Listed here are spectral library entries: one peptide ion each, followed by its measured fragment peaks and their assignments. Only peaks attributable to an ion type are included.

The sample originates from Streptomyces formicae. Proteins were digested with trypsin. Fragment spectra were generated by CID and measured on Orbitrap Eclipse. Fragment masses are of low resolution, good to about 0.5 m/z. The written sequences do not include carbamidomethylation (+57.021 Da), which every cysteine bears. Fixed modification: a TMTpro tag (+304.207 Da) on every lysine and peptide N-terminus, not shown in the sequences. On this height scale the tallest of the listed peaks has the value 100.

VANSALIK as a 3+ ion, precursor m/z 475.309
[282.7,10] "y2^2+";[365.2,9] "b5-H2O^2+";[374.2,23] "b5^2+";[376.2,12] "a1";[404.2,6] "b1";[430.7,100] "b6^2+";[447.2,12] "a2";[451.3,86] "y1";
[466.3,10] "y6-H2O^2+";[487.3,33] "b7^2+";[564.4,51] "y2";[565.4,10] "y2 13C";[677.5,7] "y3";[747.4,24] "b5";[748.3,5] "b5 13C";[860.5,24] "b6";
[861.5,7] "b6 13C"
How sure: 0.99

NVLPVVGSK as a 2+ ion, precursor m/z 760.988
[419.2,12] "b1";[451.4,10] "y1";[518.3,28] "b2";[538.4,6] "y2";[595.4,27] "y3";[603.5,6] "a3";[631.4,80] "b3";[632.4,7] "b3 13C";
[694.4,12] "y4";[751.9,10] "precursor-H2O^2+";[827.6,10] "b5";[890.6,100] "y6";[891.6,11] "y6 13C";[926.6,19] "b6";[927.6,4] "b6 13C";[1003.7,20] "y7";
[1004.7,6] "y7 13C";[1070.5,5] "b8";[1102.8,9] "y8"
How sure: 0.99

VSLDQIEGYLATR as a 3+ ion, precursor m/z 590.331
[276.1,34] "y2";[347.2,35] "y3";[404.3,10] "b1";[424.2,18] "b5^2+";[460.2,26] "y4";[461.7,14] "y8^2+";[480.8,100] "b6^2+";[491.2,12] "b2";
[545.3,63] "b7^2+";[573.8,29] "b8^2+";[604.4,10] "b3";[623.4,20] "y5";[655.3,35] "b9^2+";[680.4,72] "y6";[681.3,16] "y6 13C";[711.9,45] "b10^2+";
[747.4,75] "b11^2+";[809.4,71] "y7";[810.4,28] "y7 13C";[847.4,55] "b5";[848.4,20] "b5 13C";[922.5,11] "y8"
How sure: 0.99